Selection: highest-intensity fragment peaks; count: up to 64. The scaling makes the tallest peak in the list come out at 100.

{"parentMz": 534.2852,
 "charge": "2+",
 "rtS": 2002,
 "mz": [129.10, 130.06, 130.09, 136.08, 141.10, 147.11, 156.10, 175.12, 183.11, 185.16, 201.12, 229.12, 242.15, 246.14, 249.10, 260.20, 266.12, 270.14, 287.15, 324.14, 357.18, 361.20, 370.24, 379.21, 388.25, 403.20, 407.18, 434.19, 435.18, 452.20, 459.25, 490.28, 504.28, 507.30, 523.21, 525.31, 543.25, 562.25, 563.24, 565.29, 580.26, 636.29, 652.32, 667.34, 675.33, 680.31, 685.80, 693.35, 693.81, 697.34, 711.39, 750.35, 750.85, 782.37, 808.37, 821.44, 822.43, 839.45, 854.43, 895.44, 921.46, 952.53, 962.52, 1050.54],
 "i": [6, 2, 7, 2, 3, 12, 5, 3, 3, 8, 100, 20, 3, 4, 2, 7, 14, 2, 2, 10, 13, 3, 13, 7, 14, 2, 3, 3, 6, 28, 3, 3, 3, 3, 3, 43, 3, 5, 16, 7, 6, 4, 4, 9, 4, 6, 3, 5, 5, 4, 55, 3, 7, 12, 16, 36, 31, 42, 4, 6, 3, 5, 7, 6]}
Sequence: DIQWHQIK
P(correct): 0.99
Lower-ranked matches: none
Modified residues: none
Molecular formula: C49H74N14O13
Calculated monoisotopic mass: 1066.5560 Da
Precursor error: -0.1 ppm
Intensity explained: 71%
Backbone bonds with an ion: 7 of 7
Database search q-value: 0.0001
Source protein: Ribonuclease J 1 (rnj1, Q99V09)
Residues: 521-528
Organism: Staphylococcus aureus
Residues whose order the peaks leave open: none
Peak labels: y1-H2O (129.10), y1-NH3 (130.09), y1 (147.11), a2 (201.12), b2 (229.12), int IQ (242.15), y2 (260.20), int HQ (266.12), int WH (324.14), b3 (357.18), y3-H2O (370.24), int HQI (379.21), y3 (388.25), int QWH (452.20), y4-H2O (507.30), y4 (525.31), b4 (543.25), int IQWH (565.29), int QWHQ (580.26), a5 (652.32), b5 (680.31), y5 (711.39), b6 (808.37), y6-NH3 (822.43), y6 (839.45), b7 (921.46), y7 (952.53)

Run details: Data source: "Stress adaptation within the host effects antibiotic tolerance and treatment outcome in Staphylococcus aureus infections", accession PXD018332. Sample organism: Staphylococcus aureus. Recorded for this sample: extract: insoluble protein fraction, trypsin digest. Proteolytic enzyme: trypsin. The mass spectrometer was Q Exactive.